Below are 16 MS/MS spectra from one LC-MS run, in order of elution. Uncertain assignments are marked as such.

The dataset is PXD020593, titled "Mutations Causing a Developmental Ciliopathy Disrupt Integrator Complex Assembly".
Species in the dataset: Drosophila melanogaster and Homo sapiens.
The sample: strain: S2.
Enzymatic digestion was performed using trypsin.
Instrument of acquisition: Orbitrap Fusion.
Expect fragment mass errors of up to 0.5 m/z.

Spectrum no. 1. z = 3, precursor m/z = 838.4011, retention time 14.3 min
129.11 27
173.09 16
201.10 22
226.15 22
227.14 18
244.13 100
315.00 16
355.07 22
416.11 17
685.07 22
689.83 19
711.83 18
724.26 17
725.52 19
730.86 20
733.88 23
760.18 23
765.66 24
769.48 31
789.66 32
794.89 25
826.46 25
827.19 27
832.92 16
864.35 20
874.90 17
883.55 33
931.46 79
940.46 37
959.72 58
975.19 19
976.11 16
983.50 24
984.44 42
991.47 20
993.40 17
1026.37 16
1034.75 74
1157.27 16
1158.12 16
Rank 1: ISSGTTSNNNATETAAEHNAGAGLPK
P(correct): 0.90
Monoisotopic mass: 2512.1790 Da
Precursor mass error: +1.0 ppm
Protein: Nuclear receptor coactivator 6, isoform F (Ncoa6, A8DYV5)
Annotation:
y2 244.13
y19-H2O^2 931.46
y21^2 1034.75
y20^2 984.44
y19^2 940.46
y18^2 883.55
y16^2 769.48
y1-H2O 129.11
y17^2 826.46
y15^2 733.88
b2 201.10
y2-H2O 226.15
y9 864.35
b14^2 689.83
y10 993.40
a2 or b4^2 173.09
y24^2 1157.27

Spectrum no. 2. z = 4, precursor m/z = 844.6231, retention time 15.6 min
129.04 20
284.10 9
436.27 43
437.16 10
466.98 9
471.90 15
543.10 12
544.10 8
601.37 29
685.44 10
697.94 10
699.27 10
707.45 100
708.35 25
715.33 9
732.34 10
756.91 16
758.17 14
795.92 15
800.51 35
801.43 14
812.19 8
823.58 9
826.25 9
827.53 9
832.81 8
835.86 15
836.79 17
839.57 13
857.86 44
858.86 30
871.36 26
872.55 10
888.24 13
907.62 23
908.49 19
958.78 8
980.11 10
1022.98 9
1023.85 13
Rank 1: GSNEDEKEAEAGDETVDSVPDSAGDPASTPSRR
P(correct): 0.90
Monoisotopic mass: 3374.4618 Da
Precursor mass error: +0.4 ppm
Protein: Kismet, isoform C (kis, B7Z002)
Annotation:
y14^2 707.45
y17^2 857.86
y8^2 436.27
y16^2 800.51
y12^2 601.37
y8 or b8-H2O 871.36
y18^2 907.62
y15^2 756.91
a7 732.34
y6-H2O 685.44
y20^2 1022.98
y28^3 958.78

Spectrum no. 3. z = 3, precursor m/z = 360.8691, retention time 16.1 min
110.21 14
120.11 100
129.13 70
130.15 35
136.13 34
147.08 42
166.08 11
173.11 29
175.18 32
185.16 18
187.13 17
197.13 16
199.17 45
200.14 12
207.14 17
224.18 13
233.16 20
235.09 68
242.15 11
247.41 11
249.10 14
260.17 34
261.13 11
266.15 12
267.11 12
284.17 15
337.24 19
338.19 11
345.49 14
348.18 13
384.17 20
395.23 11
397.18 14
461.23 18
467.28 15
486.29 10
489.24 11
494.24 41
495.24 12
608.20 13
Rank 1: YENLTSIIK
P(correct): 0.90
Monoisotopic mass: 1079.5863 Da
Precursor mass error: -0.7 ppm
Protein: Eukaryotic translation initiation factor 3 subunit C (eIF3c, A1ZAX1)
Annotation:
y1-H2O 129.13
y1 147.08
y2 260.17
imm(Y) 136.13
y2-H2O 242.15
y7^2 395.23

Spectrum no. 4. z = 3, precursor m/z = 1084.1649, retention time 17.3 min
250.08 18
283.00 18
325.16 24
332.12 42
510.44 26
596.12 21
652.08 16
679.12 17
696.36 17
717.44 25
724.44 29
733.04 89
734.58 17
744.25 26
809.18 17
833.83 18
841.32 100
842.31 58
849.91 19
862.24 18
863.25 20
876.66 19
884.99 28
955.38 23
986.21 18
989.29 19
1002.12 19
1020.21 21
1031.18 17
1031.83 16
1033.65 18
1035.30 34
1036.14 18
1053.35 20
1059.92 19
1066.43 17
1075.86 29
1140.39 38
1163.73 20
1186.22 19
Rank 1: NYMM[Oxidation]NQQHGAPNAQNAPNLGQNPGQNLGQK
P(correct): 0.55
Other candidates: NYM[Oxidation]MNQQHGAPNAQNAPNLGQNPGQNLGQK 0.35
Protein: Uncharacterized protein CG7065 (CG7065, Q7YZA2)
Annotation, taking the likeliest candidate:
y8 841.32
y14^2 733.04
y8+i 842.31
y3 332.12
y11 1140.39
a8 1035.30
b20-NH3^2 or b20-H2O^2 1075.86
b16-H2O^2 884.99
y7 744.25
y9 955.38
b10^2 596.12
a2 250.08
y10-NH3 or y21^2 1066.43
b5-H2O 652.08

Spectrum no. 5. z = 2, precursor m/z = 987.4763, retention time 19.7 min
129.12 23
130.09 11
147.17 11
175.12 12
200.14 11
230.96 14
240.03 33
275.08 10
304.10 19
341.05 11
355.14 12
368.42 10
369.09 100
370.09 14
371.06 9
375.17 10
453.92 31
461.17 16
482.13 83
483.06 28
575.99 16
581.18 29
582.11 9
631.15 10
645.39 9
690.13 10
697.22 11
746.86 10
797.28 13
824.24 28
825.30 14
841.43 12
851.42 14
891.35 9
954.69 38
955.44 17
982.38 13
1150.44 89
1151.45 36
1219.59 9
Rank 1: [Gln->pyro-Glu]-QQELVNEPAGEGYDSVKK
P(correct): 0.99
Monoisotopic mass: 1972.9378 Da
Precursor mass error: +0.1 ppm
Protein: GM14169p (Mad1, Q95S25)
Annotation:
b3 369.09
y11 1150.44
b4 482.13
y11+i 1151.45
b2 240.03
b5 581.18
b4+i 483.06
b7 824.24
y4 461.17
b7+i 825.30
b3+i 370.09
y9 982.38
a3 341.05
y1 147.17
y13^2 697.22
y14^2 746.86
y2 275.08
b5+i 582.11

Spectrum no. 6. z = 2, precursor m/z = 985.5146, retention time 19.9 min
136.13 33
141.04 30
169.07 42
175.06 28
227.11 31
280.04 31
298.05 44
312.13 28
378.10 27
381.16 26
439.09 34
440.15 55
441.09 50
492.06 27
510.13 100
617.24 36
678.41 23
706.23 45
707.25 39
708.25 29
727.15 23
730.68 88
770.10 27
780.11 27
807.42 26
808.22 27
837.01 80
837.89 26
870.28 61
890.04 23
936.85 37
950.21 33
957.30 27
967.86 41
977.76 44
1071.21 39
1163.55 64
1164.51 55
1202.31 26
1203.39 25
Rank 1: APEPDPVTPSPVTNQPPVK
P(correct): 0.90
Monoisotopic mass: 1969.0157 Da
Precursor mass error: -0.5 ppm
Annotation:
b5 510.13
y16^2 837.01
y11 1163.55
y11+i 1164.51
y4 440.15
b7 706.23
b3 298.05
b2 169.07
y18^2 950.21
b3-H2O 280.04
a2 141.04
b4-NH3 378.10
b5-H2O 492.06
b8 807.42
a7 678.41

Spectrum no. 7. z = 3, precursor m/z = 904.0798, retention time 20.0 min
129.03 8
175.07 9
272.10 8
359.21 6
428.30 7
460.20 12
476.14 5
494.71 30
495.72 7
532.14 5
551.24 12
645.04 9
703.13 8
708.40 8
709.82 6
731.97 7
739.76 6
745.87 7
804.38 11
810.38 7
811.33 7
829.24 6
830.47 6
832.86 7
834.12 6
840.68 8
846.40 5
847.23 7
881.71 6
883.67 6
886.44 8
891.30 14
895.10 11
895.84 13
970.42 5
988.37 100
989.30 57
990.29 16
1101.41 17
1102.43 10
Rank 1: ISGGDSQTTSSTDDGSILPSTQDTSPR
P(correct): 0.90
Monoisotopic mass: 2709.2213 Da
Precursor mass error: -1.4 ppm
Protein: RAB6-interacting golgin (Gorab, Q8IQQ4)
Annotation:
y9 988.37
y9+i 989.30
y9^2 494.71
y10 1101.41
y8 891.30
y4 460.20
y10^2 551.24
y7 804.38
y10+i 1102.43
y1 175.07
y6 703.13
y2 272.10
b9 847.23
b16-H2O^2 739.76
b9-H2O 829.24
y3 359.21
y9-H2O 970.42

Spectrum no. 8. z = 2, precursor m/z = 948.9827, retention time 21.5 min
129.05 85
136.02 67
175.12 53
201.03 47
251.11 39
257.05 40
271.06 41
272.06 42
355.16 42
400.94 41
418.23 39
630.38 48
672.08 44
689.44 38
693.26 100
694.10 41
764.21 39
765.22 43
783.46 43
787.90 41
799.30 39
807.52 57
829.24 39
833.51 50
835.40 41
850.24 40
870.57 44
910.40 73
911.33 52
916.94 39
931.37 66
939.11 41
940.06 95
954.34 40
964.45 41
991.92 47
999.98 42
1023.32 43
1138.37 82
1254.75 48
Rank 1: SLLSTEKDISMTSVETR
P(correct): 0.90
Monoisotopic mass: 1895.9510 Da
Precursor mass error: -0.1 ppm
Protein: Regulatory protein zeste (prod, Q7JNE1)
Annotation:
p-H2O^2 940.06
y10 1138.37
y8 910.40
y1 175.12
y8+i 911.33
b2 201.03
y9 1023.32
b4 400.94

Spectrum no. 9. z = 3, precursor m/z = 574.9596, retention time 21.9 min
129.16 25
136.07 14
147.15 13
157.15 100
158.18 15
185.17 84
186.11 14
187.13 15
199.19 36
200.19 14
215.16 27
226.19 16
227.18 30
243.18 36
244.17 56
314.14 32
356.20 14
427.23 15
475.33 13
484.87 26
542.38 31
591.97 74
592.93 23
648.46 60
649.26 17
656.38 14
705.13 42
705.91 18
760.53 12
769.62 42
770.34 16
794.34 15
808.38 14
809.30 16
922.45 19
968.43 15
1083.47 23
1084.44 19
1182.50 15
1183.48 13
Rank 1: ADDPSVLSIHEELAAR
P(correct): 0.60
Annotation:
y1-H2O 157.15
b2 187.13
y7-NH3 808.38

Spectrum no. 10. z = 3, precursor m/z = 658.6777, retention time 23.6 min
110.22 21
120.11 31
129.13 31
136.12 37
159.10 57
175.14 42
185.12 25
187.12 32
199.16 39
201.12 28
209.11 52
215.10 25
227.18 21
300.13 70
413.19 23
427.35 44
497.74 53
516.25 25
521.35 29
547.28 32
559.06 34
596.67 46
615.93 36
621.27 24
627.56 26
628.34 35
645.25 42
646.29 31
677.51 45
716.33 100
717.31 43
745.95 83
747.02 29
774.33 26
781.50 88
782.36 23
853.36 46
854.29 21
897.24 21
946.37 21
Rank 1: ADLIAHVTNWHAEVLER
P(correct): 0.99
Monoisotopic mass: 1973.0119 Da
Precursor mass error: -0.3 ppm
Protein: WW domain-containing adapter protein with coiled-coil homolog (wcy, Q9VX88)
Annotation:
y6 716.33
y13^2 781.50
y12^2 745.95
b3 300.13
imm(W) 159.10
y12^3 497.74
y3^2 209.11
y15^3 596.67
y7 853.36
y11^2 677.51
y7^2 427.35
y6+i 717.31
y5 645.25
y1 175.14
y14^3 559.06
b2 187.12
y13^3 521.35
y10^2 or y5-H2O 627.56
y4 516.25
b6 621.27
b4 413.19
imm(H) 110.22
y7+i 854.29

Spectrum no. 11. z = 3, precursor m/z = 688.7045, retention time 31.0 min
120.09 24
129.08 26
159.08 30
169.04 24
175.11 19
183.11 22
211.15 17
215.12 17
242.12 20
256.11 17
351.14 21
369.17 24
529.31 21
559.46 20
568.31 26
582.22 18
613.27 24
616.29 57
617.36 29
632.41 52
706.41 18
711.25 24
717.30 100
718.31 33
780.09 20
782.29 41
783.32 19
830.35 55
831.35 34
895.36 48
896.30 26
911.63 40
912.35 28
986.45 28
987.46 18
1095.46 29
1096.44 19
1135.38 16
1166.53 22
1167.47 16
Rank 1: WNNHPTNLTGVLTSLLQR
P(correct): 0.90
Monoisotopic mass: 2063.0912 Da
Precursor mass error: +0.2 ppm
Protein: Sex determination protein fruitless (fru, Q8IN81)
Annotation:
y6 717.30
y5 616.29
y7 830.35
y7+i 831.35
y6+i 718.31
imm(W) 159.08
y5+i 617.36
y8-NH3 912.35
y9 986.45
b10^2 568.31
y4 529.31
y1 175.11
y9+i 987.46
b10 1135.38

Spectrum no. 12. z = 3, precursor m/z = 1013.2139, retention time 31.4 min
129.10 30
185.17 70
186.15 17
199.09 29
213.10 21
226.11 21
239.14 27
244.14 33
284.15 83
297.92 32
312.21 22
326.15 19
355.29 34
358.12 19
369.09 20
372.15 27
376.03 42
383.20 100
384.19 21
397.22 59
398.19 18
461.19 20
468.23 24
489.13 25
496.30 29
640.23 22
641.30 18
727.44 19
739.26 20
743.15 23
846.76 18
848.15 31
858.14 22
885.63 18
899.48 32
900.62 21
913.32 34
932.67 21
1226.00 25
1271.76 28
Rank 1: LAVVLPTTSNEIDNTNTEIVADLEIKPK
P(correct): 0.90
Monoisotopic mass: 3036.6231 Da
Precursor mass error: -1.0 ppm
Annotation:
b4 383.20
b3 284.15
b2 185.17
y8 913.32
y2 244.14
y23^3 848.15
y1-H2O 129.10
b5 496.30
y23^2 1271.76
y3 372.15
y4-NH3 468.23
b4+i 384.19
y2-H2O 226.11
y6 727.44

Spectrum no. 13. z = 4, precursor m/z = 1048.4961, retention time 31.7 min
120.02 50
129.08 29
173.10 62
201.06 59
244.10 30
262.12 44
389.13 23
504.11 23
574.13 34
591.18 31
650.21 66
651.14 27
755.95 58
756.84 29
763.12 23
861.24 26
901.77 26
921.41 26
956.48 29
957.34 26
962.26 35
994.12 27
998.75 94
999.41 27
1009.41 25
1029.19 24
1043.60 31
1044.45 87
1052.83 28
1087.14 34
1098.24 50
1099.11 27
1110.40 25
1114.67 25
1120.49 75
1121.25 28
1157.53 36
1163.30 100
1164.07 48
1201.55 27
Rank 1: SLFNEIETLYDERHDQEDDAMEPFGPHLVLPYKDK
P(correct): 0.90
Monoisotopic mass: 4189.9579 Da
Precursor mass error: -0.6 ppm
Protein: Paired amphipathic helix protein Sin3a (Sin3A, A0A0B4K765)
Annotation:
y29^3 1163.30
y28^3 1120.49
y5 650.21
a2 173.10
b2 201.06
y13^2 755.95
imm(F) 120.02
y2 262.12
b5 591.18
y2-H2O 244.10
y24^3 956.48
y1-H2O 129.08
y5+i 651.14
y22^3 861.24
y16^2 921.41
y6 763.12

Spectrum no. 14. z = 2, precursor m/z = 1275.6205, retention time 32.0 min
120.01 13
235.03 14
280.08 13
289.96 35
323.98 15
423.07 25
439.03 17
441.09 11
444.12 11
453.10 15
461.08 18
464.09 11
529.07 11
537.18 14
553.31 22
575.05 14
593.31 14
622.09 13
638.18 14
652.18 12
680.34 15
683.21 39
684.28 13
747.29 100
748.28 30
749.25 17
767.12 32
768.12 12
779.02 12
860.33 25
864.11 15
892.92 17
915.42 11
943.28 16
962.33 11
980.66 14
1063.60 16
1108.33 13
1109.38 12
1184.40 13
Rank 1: VYC[Carbamidomethyl]ESQPMLPLGLSDIPGEAM[Oxidation]VK
P(correct): 0.90
Monoisotopic mass: 2549.2216 Da
Precursor mass error: +1.9 ppm
Annotation:
y7 747.29
b6 767.12
y7+i 748.28
b3 423.07
y8 860.33
b7 864.11
a2 235.03
y5 593.31
b9 1108.33
b6+i 768.12
y4 464.09

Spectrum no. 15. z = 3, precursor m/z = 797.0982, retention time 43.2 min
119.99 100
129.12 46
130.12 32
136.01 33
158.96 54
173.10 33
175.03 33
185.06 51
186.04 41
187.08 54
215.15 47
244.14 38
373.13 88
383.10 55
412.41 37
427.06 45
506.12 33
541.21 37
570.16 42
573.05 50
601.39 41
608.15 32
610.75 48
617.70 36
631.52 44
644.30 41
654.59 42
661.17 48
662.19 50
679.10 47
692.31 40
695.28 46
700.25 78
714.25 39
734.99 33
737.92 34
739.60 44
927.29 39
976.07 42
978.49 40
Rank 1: ALLELPVSFWEQYIVIDPTR
P(correct): 0.90
Monoisotopic mass: 2388.2729 Da
Precursor mass error: -0.1 ppm
Protein: Rac GTPase-activating protein 1 (tum, Q9N9Z9)
Annotation:
imm(F) 119.99
y3 373.13
y6 700.25
imm(W) 158.96
b2 185.06
b4 427.06
y5 601.39
y10^2 617.70
y1 175.03
imm(Y) 136.01

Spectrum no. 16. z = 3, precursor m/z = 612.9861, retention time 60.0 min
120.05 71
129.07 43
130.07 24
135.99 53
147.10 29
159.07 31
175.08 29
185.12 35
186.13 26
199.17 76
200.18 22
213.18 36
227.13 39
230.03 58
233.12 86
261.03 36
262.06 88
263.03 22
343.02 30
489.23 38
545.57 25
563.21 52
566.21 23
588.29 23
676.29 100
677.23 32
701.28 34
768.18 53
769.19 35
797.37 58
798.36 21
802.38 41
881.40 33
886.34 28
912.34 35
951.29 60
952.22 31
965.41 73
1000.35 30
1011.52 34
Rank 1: LIQMVHDNPILWDSR
P(correct): 0.99
Monoisotopic mass: 1835.9352 Da
Precursor mass error: +0.7 ppm
Protein: Mesoderm-expressed 2, isoform B (Mes2, Q9VNP3)
Annotation:
y5 676.29
y2 262.06
a2 199.17
y4 563.21
b2 227.13
y5+i 677.23
imm(W) 159.07
y8 1000.35
y1 175.08
y7 886.34